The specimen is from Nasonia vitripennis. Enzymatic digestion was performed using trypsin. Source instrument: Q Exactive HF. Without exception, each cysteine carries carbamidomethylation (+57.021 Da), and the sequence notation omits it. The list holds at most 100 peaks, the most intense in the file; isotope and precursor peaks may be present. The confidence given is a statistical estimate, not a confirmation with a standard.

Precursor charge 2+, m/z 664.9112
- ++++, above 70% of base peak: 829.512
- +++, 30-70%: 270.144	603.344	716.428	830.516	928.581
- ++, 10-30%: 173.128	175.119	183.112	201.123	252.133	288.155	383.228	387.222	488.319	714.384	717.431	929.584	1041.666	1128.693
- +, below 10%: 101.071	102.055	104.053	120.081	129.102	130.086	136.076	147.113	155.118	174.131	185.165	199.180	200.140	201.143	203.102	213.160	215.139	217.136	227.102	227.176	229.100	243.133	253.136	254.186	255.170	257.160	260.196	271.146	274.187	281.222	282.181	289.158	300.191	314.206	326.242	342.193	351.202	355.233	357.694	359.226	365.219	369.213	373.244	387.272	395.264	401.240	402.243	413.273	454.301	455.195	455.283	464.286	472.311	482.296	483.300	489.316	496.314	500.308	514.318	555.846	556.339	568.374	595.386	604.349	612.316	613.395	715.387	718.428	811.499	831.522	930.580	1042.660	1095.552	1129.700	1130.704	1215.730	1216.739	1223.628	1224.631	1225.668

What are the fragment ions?
175.119 is y1; 274.187 is y2; 387.272 is y3; 488.319 is y4; 603.344 is y5; 716.428 is y6; 829.512 is y7; 928.581 is y8; 1041.666 is y9; 1128.693 is y10; 1215.730 is y11; 201.123 is b2; 288.155 is b3; 401.240 is b4; 500.308 is b5; 613.395 is b6; 257.160 is y2-NH3; 811.499 is y7-H2O; 555.846 is y10-H2O++; 556.339 is y10-NH3++; 183.112 is b2-H2O; 270.144 is b3-H2O; 383.228 is b4-H2O; 482.296 is b5-H2O; 595.386 is b6-H2O; 173.128 is a2; 373.244 is a4; 472.311 is a5; 185.165 is internal-LV-CO; 199.180 is internal-LL-CO; 213.160 is internal-LV; 215.139 is internal-TL; 227.176 is internal-LL; 282.181 is internal-SLV-H2O; 300.191 is internal-SLV; 314.206 is internal-TLV; 326.242 is internal-LVL; 387.222 is internal-SSLV; 413.273 is internal-SLVL; 174.131 is a2 M+1; 271.146 is b3-H2O M+1; 289.158 is b3 M+1; 402.243 is b4 M+1; 483.300 is b5-H2O M+1; 604.349 is y5 M+1; 717.431 is y6 M+1; 830.516 is y7 M+1; 831.522 is y7 M+2; 929.584 is y8 M+1; 930.580 is y8 M+2; 1042.660 is y9 M+1; 1129.700 is y10 M+1; 1130.704 is y10 M+2; 1216.739 is y11 M+1

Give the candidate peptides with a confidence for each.
LSSLVLLDTLVR (confidence 0.99)

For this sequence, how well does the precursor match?
The calculated m/z comes out at 664.9110, for an error of +0.3 ppm.

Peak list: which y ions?
y1, y2, y3, y4, y5, y6, y7, y8, y9, y10 and y11.

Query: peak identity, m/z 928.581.
The ion observed at m/z 928.581 is y8. It represents the last 8 residues (VLLDTLVR), charge 1+.